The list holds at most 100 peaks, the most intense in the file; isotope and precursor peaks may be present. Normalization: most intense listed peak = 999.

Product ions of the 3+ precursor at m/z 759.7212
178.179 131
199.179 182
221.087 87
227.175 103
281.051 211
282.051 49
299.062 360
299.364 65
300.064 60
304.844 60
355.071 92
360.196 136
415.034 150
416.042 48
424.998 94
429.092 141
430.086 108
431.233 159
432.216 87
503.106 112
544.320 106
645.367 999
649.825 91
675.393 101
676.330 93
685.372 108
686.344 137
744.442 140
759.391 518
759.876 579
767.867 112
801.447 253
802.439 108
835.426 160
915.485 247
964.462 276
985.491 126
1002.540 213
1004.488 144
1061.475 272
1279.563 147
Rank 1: LISGFDQQDGLTSNGVTLAGQR
Reliability: 99%
Modifications: none
Elemental formula: C96H157N29O35
Mass error: +0.9 ppm
Cleavages seen: 11 of 21
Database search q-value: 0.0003
From protein: Profilin (chic, P25843)
Protein positions: 46-67
Order not shown by the fragments: S3-D9, L11-T12, G20-R22
Fragment ions:
mz,ion
199.179,a2
227.175,b2
360.196,y3
431.233,y4
544.320,y5
645.367,y6
686.344,y14-17^2
744.442,y7
801.447,y8
915.485,y9
985.491,y10-17
1002.540,y10
1004.488,b9
1061.475,b10

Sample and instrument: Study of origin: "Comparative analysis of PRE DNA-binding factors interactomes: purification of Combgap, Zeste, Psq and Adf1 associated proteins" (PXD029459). The sample originates from Drosophila melanogaster. Sample details: strain: S2 cells; material: nuclear extract; extract: immunoprecipitation eluate. The peptides result from digestion with trypsin. Measurements were performed with Orbitrap Fusion Lumos as the instrument.